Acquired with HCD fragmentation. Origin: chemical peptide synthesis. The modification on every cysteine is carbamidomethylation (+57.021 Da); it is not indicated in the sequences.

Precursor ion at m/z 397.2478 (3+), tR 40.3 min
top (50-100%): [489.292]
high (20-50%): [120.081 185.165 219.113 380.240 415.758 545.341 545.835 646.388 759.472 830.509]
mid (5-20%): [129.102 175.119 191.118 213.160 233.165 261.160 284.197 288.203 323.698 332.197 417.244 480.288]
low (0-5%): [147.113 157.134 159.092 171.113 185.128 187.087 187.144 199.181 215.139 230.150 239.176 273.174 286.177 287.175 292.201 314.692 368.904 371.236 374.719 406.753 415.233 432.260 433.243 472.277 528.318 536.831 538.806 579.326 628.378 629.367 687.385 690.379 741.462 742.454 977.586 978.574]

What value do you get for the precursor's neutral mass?
That works out to 1188.722 Da: (m/z − 1.00728) × 3.

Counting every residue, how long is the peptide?
The peptide has 10 residues.

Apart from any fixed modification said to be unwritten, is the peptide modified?
No.

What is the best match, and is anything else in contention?
VLFALTKEIR (confidence 99%)

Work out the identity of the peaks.
y8(2+) (489.292), a2 (185.165), y9(2+) (545.835), y5 (646.388), y7(2+) (415.758), y6 (759.472), y6(2+) (380.240), y7 (830.509), F immonium (120.081), int. FA (219.113), y4 (545.341), int. LF-28 (233.165), int. FA-28 (191.118), int. LFA (332.197), b2 (213.160), int. LF (261.160), y3 (417.244), y5(2+) (323.698), y8-18(2+) (480.288), y2 (288.203), y1 (175.119), y7-18(2+) (406.753), y9-18(2+) (536.831), int. AL-28 (157.134), int. FALT (433.243), y8 (977.586), y6-18(2+) (371.236), int. TK (230.150), y4(2+) (273.174), int. LT (215.139), int. AL (185.128), y5-18 (628.378), y6-18 (741.462), int. LTKE (472.277), y5-17 (629.367), y4-17 (528.318), int. LT-28 (187.144), y5-18(2+) (314.692), int. ALT (286.177)